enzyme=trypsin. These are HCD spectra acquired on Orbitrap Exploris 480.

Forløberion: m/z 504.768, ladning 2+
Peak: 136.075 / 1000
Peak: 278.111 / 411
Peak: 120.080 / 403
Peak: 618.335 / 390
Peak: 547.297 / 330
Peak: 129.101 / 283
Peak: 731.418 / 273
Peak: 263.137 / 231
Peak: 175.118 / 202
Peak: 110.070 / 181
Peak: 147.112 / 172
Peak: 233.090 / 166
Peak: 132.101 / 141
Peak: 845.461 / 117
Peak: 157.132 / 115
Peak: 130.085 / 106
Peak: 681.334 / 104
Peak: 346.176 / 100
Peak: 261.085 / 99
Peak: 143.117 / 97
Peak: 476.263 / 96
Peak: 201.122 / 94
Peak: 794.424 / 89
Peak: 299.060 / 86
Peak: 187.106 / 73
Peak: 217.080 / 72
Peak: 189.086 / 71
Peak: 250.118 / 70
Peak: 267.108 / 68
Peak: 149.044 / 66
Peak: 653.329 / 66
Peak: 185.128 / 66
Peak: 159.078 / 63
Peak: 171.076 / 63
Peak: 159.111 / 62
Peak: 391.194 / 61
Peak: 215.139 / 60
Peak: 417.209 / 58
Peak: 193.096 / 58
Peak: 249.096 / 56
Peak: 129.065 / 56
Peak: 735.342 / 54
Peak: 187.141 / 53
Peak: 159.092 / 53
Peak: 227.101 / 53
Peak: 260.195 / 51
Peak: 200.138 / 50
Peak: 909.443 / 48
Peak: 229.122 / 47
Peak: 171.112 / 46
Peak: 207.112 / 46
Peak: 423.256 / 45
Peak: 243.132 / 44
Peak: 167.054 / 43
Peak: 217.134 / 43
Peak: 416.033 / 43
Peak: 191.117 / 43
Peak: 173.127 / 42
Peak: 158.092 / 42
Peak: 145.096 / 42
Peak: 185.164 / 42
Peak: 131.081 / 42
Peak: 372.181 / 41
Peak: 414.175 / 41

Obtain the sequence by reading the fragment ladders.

In neutral form, the 2+ precursor at m/z 504.768 has a mass of 1007.521 Da.

y ions, from the C-terminus, starting at water plus a proton (19.018):
y1 175.118: +156.100 = R
y? 476.263: +301.145 = an unread stretch
y? 547.297: +71.034 = A
y? 618.335: +71.038 = A
y? 731.418: +113.083 = L/I
y? 845.461: +114.043 = N
Delta mass, final y ion to intact peptide (MH+): 163.07 = Y

Reading the b ions from the N-terminus, with a proton (1.007) as the start:
b2 278.111: +277.104 = a mass that would fit N + Y
b3 391.194: +113.083 = L/I

The steps fix YNLAA<gap 301.145>R, where a mass stands for residues that they leave open. L = Leu or Ile.

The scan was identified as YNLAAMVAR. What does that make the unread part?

MVA accounts for the 301.145 gap (calc. 301.146).
Calculated mass 1007.522 Da; observed 1007.521 Da.

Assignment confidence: 0.99
Identified fragments: 175.118 y1 | 476.263 y4 | 547.297 y5 | 618.335 y6 | 731.418 y7 | 845.461 y8 | 278.111 b2 | 391.194 b3 | 158.092 y1-NH3 | 261.085 b2-NH3 | 250.118 a2 | 143.117 int. VA-CO | 157.132 int. LA-CO | 171.112 int. VA | 185.128 int. LA | 136.075 immonium Y